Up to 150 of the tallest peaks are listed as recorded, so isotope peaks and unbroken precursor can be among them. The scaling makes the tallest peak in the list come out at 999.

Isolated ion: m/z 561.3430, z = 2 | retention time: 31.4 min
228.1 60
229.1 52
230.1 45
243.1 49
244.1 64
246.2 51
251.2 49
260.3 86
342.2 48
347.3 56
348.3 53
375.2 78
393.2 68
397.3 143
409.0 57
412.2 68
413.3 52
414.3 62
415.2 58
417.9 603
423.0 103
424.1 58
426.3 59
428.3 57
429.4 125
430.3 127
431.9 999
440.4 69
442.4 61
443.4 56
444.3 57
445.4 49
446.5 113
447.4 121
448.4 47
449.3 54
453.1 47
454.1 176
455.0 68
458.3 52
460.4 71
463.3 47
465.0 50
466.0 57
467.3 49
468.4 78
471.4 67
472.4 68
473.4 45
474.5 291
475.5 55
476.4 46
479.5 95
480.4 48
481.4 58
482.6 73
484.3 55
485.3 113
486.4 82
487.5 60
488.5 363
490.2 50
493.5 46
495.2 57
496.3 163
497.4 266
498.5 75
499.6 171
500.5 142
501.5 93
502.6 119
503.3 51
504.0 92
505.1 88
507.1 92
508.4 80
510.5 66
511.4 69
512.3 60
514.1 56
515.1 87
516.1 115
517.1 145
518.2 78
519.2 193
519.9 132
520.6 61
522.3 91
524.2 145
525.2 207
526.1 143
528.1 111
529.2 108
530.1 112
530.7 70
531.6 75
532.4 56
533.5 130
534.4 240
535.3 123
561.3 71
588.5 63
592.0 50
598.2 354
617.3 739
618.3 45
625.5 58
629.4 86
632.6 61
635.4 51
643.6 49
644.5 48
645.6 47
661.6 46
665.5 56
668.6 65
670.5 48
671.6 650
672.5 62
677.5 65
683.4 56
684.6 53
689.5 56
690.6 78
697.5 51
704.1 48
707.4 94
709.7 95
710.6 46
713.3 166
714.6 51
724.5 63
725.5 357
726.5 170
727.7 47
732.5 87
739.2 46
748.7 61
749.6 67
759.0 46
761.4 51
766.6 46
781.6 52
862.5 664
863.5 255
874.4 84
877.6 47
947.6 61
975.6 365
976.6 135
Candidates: {"LNLRVEHIK": "99%"}
PTMs: none
Molecular formula: C50H88N16O13
Theoretical neutral mass: 1120.6717 Da
Precursor mass error: -0.2 ppm
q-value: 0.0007
Measured neutral mass: 1120.671 Da
Order taken from the database: L1-N2, V5-E6
Identified fragments: [(431.9, "b7(2+)"), (862.5, "b7"), (975.6, "b8"), (488.5, "b8(2+)"), (725.5, "b6"), (497.4, "b4"), (863.5, "b7 isotope"), (726.5, "b6 isotope"), (397.3, "y3"), (976.6, "b8 isotope"), (707.4, "b6-18"), (260.3, "y2"), (498.5, "b4 isotope"), (228.1, "b2"), (625.5, "y5"), (781.6, "y6"), (877.6, "y7-17")]

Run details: The sample derives from Saccharomyces cerevisiae. Enzyme used for proteolysis: trypsin. Spectra were recorded on LTQ Orbitrap Velos using CID fragmentation. Fragments were measured at unit resolution, so match them within 0.5 m/z.